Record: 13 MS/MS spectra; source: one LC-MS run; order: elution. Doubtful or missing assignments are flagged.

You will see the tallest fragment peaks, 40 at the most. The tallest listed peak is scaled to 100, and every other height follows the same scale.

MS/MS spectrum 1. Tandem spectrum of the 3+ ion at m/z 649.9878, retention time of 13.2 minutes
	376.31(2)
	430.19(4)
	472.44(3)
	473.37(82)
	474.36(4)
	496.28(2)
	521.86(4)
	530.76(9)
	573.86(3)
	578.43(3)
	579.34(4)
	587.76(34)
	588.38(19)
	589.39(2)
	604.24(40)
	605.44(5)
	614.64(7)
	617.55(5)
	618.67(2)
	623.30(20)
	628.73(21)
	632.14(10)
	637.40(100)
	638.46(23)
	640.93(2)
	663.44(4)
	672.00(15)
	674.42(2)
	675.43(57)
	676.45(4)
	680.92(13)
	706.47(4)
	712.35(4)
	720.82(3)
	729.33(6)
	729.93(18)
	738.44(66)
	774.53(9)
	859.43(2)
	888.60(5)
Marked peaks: y1+ +K[TMT6plex] (376.31) | y2+ +P (473.37) | y3+ +D (588.38) | y4+ +S (675.43) | y5+ +V (774.53) | y6+ +N (888.60) | b2+ +[TMT6plex]-EH (496.28) | b4+ +SE (712.35) | b5+ +M[Oxidation] (859.43) | b5++ (430.19) | b8++ +SNN (587.76) | b9++ +V (637.40) | b10++ +S (680.92) | b11++ +D (738.44) | b10-H2O++ (672.00) | b7++ or y12+++ (530.76) | b9-H2O++ or b9-NH3++ (628.73) | y2+ 13C (474.36) | y3+ 13C (589.39) | y4+ 13C (676.45)
Hits:
- [TMT6plex]-EHSEM[Oxidation]SNNVSDPK[TMT6plex] [0.99]
Matched intensity: 73%
Bonds covered: 9 of 12
Protein: DNA-binding protein SATB1 (SATB1, Q01826)
Protein positions: 12-24
Residues whose order the peaks leave open: E1-H2, S3-E4, S6-N7

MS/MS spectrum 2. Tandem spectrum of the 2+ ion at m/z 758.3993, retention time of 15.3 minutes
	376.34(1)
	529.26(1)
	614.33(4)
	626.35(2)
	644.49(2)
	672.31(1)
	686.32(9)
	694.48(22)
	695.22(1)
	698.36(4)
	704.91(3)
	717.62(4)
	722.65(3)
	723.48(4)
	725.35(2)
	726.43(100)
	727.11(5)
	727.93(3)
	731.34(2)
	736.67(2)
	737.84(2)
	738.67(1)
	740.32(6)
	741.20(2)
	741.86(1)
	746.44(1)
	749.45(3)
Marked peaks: prec-H2O++ (749.45)
Hits:
- [TMT6plex]-TNQVM[Oxidation]SSM[Oxidation]K[TMT6plex] [0.90]
Matched intensity: 1%
Bonds covered: 0 of 8
Protein: RUN and FYVE domain-containing protein 1 (RUFY1, Q96T51)
Protein positions: 491-499
Residues whose order the peaks leave open: T1-K9

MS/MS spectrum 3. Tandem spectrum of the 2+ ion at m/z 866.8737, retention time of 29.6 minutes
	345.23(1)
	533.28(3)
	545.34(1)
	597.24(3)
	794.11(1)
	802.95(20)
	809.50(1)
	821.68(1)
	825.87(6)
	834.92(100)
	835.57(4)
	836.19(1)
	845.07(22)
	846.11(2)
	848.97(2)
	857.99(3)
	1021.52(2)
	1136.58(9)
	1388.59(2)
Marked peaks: y4+ (597.24) | y11+ (1388.59) | b1+ +[TMT6plex]-D (345.23) | b3+ +LS (545.34) | b7+ (1021.52) | b8+ +D (1136.58) | prec-H2O++ (857.99)
Hits:
- [TMT6plex]-DLSMSEEDQM[Oxidation]M[Oxidation]R [0.90]
Matched intensity: 11%
Bonds covered: 4 of 11
Protein: E3 ubiquitin-protein ligase HUWE1 (HUWE1, Q7Z6Z7)
Protein positions: 1366-1377
Residues whose order the peaks leave open: L2-S3, M4-E7, Q9-R12

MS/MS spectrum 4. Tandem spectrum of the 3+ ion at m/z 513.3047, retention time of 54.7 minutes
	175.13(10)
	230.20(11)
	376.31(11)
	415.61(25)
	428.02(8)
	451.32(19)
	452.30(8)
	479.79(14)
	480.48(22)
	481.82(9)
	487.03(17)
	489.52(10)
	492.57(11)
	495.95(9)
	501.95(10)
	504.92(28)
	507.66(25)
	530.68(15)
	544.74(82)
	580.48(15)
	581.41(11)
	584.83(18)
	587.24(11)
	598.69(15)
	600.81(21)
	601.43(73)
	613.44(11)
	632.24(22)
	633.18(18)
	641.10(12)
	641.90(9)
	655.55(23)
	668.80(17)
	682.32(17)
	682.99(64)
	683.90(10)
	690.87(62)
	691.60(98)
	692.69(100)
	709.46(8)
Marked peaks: y1+ +R (175.13) | y3+ +LY (451.32) | y4+ +E (580.48) | y5+ +E (709.46) | y7++ +K[TMT6plex]E (598.69) | b4++ (479.79) | b5++ +E (544.74) | b6++ +L (600.81) | prec-H2O+++ (507.66) | y3+ 13C (452.30)
Hits:
- [TMT6plex]-LK[TMT6plex]EEELYR [0.85]
Matched intensity: 22%
Bonds covered: 6 of 7
Protein: Protein FAM161A (FAM161A, Q3B820)
Protein positions: 373-380
Residues whose order the peaks leave open: K2-E3

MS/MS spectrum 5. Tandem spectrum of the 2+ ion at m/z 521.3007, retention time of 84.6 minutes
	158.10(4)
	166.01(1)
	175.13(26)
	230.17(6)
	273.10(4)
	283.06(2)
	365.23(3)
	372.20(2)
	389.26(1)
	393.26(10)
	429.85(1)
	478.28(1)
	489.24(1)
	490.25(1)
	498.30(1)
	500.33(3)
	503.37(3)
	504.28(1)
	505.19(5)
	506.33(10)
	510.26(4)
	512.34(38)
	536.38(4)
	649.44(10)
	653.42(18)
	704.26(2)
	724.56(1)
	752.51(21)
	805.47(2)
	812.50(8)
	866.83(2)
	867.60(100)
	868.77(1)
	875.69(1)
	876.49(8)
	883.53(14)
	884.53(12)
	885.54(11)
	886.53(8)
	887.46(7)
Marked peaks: none
Hits: no peptide assigned

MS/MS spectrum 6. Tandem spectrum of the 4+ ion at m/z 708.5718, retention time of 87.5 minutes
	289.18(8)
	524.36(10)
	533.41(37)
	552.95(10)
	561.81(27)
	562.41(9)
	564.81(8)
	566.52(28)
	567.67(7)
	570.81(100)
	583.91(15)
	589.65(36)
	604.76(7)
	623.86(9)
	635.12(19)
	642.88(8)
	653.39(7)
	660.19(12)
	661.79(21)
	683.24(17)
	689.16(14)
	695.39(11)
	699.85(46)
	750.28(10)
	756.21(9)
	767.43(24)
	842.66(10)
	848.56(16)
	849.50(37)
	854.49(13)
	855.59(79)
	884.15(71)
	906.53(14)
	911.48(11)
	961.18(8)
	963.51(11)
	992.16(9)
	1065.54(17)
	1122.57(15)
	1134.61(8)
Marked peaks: none
Hits: unknown

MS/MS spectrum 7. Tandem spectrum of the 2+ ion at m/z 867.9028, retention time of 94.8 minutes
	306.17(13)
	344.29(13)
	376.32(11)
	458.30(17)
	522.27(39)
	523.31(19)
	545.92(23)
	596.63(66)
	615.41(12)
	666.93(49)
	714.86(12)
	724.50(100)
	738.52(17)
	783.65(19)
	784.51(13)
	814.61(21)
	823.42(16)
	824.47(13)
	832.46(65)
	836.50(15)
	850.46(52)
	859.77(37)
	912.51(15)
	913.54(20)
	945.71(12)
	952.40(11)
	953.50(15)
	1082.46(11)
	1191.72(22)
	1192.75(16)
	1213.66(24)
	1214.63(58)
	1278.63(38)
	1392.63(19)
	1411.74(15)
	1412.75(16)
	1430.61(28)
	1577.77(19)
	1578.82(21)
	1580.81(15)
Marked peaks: y2+ +MR (306.17) | y4+ +SE (522.27) | y6+ +WD (823.42) | y7+ +E (952.40) | b1+ +[TMT6plex]-N (344.29) | b2+ +N (458.30) | b5+ +PVE (783.65) | b6+ +E (912.51) | b8+ +WD (1213.66) | b10-H2O+ (1411.74) | b10-NH3+ (1412.75) | prec-NH3++ (859.77)
Hits:
- [TMT6plex]-NNPVEEWDSEMR [0.99]
Matched intensity: 23%
Bonds covered: 6 of 11
Protein: Outer kinetochore KNL1 complex subunit KNL1 (KNL1, Q8NG31)
Protein positions: 2068-2079
Residues whose order the peaks leave open: P3-E5, W7-D8, S9-E10, M11-R12

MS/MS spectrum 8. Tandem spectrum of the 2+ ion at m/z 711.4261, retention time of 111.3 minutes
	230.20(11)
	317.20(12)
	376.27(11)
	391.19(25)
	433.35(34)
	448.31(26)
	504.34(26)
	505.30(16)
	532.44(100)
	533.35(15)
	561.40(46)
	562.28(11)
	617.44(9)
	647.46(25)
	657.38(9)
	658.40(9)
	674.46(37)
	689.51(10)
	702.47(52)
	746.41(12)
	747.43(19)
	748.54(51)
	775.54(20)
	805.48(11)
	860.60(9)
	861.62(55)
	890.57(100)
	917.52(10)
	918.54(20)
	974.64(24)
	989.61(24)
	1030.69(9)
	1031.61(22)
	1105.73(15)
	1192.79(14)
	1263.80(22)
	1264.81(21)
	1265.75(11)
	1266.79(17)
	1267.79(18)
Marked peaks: y1+ +K[TMT6plex] (376.27) | y2+ +G (433.35) | y3+ +V (532.44) | y4+ +D (647.46) | y5+ +T (748.54) | y6+ +L (861.62) | y7+ +I (974.64) | y8+ +M (1105.73) | b1+ +[TMT6plex]-S (317.20) | b2+ +M (448.31) | b3+ +I (561.40) | b4+ +L (674.46) | b5+ +T (775.54) | b6+ +D (890.57) | b7+ +V (989.61) | prec-H2O++ (702.47) | b3+ 13C (562.28)
Hits:
- [TMT6plex]-SMILTDVGK[TMT6plex] [0.99]
Matched intensity: 65%
Bonds covered: 8 of 8
Protein: Rho GTPase-activating protein 15 (ARHGAP15, Q53QZ3)
Protein positions: 43-51
Residues whose order the peaks leave open: none

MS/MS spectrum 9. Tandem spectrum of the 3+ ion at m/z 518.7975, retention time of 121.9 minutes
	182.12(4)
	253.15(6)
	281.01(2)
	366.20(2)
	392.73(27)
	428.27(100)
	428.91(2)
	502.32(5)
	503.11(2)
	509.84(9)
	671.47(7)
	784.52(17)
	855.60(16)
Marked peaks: none
Hits: unknown

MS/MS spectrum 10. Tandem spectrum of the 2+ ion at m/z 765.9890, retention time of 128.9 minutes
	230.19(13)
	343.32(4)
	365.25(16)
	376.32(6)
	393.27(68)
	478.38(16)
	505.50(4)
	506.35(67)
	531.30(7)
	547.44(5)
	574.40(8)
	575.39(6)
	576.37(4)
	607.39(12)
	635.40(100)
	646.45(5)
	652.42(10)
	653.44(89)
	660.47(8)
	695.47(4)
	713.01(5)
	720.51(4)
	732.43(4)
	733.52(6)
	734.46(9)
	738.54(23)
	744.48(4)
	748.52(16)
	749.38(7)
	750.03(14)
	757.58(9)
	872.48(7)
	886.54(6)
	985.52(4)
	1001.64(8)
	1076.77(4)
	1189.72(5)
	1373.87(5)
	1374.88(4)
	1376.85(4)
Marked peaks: y1+ +K[TMT6plex] (376.32) | y3+ +PT (574.40) | b1+ +[TMT6plex]-L (343.32) | y7-NH3+ (1001.64)
Hits:
- [TMT6plex]-LLGLMSLPTK[TMT6plex] [0.30]
- [TMT6plex]-RC[Carbamidomethyl]ILNRIK[TMT6plex] [0.30]

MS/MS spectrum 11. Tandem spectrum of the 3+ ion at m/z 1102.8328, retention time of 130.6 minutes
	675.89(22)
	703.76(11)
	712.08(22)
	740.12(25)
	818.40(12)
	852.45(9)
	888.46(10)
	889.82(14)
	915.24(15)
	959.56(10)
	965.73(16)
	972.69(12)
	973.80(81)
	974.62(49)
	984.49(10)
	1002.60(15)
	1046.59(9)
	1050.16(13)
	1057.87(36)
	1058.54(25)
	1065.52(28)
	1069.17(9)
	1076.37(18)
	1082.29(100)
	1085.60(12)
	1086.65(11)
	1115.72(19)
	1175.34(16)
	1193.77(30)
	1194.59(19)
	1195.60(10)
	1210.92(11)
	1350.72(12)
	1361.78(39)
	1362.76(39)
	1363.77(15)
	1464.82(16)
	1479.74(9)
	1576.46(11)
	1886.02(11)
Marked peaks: y7+ (852.45) | y13++ (740.12) | y16++ +GNQ (889.82) | y18++ +PA (973.80) | y20++ +PA (1057.87) | b7+ (888.46) | b8+ +A (959.56) | b10+ +FS (1193.77) | b17++ (915.24) | b18+ +G (1886.02) | y26++ or b12+ (1361.78) | b10+ 13C (1194.59)
Hits:
- [TMT6plex]-GAINMGDAFSPAPAGNQGPPPM[Oxidation]MGM[Oxidation]NMNNR [0.20]
- [TMT6plex]-GAINMGDAFSPAPAGNQGPPPM[Oxidation]MGMNM[Oxidation]NNR [0.20]
- [TMT6plex]-GAINMGDAFSPAPAGNQGPPPMM[Oxidation]GM[Oxidation]NMNNR [0.20]
- [TMT6plex]-GAINMGDAFSPAPAGNQGPPPMM[Oxidation]GMNM[Oxidation]NNR [0.15]

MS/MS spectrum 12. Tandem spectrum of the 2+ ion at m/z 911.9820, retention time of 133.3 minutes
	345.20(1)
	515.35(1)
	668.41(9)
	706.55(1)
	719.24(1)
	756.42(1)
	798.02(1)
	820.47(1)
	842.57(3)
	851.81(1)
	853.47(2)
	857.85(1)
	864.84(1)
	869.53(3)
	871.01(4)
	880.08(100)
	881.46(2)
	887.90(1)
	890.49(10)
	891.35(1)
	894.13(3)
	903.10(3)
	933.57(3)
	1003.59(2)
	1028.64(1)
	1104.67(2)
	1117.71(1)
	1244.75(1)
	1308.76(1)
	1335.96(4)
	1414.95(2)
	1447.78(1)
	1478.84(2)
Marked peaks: y8+ (890.49) | y9+ +L (1003.59) | b3+ +[TMT6plex]-DGL (515.35) | b6+ +GM[Oxidation]T (820.47) | b7+ +L (933.57) | prec-H2O++ (903.10) | y8+ 13C (891.35)
Hits:
- [TMT6plex]-DGLGM[Oxidation]TLPSPSFTVR [0.90]
Matched intensity: 13%
Bonds covered: 3 of 14
Protein: Histone lysine demethylase PHF8 (PHF8, Q9UPP1)
Protein positions: 167-181
Residues whose order the peaks leave open: D1-L3, G4-T6, P8-R15

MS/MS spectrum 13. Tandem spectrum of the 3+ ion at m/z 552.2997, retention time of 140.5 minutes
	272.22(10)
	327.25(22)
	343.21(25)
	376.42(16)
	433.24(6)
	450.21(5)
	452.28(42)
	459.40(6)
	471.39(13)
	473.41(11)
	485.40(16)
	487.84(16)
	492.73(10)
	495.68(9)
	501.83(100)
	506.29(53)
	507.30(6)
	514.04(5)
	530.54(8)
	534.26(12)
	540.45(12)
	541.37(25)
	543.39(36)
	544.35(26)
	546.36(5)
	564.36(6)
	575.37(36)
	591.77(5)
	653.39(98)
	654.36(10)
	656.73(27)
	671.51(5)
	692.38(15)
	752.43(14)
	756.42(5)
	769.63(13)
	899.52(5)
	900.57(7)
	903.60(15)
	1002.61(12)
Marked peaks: y2+ +PR (272.22) | y7+ (756.42) | y8+ +F (903.60) | y8++ (452.28) | y9++ +S (495.68) | y12++ +QPP (656.73) | b1+ +[TMT6plex]-L (343.21) | b2+ +Q (471.39) | b5+ +PPS (752.43) | b6+ +F (899.52) | b6++ (450.21) | b11++ (692.38) | a3+ (540.45) | prec-H2O+++ (546.36)
Hits:
- [TMT6plex]-LQPPSFDPSGQPR [0.60]

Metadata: The sample was obtained from Homo sapiens. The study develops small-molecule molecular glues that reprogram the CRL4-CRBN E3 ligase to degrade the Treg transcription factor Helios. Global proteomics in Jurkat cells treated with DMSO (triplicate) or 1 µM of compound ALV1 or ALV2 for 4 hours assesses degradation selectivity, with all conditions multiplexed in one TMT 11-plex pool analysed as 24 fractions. Sample conditions: run type: fraction series; strain: Jurkat; material: cells; health: T-cell acute lymphoblastic leukemia cell line; time: 4 hours; tmt channels: vehicle (DMSO) x3, ALV1 1 µM, ALV2 1 µM; fraction: 14. Peptides were generated by digestion with trypsin. Peptides were fragmented with CID and the spectra were recorded on Orbitrap Fusion Lumos. MS2 resolution: low (0.5 m/z tolerance).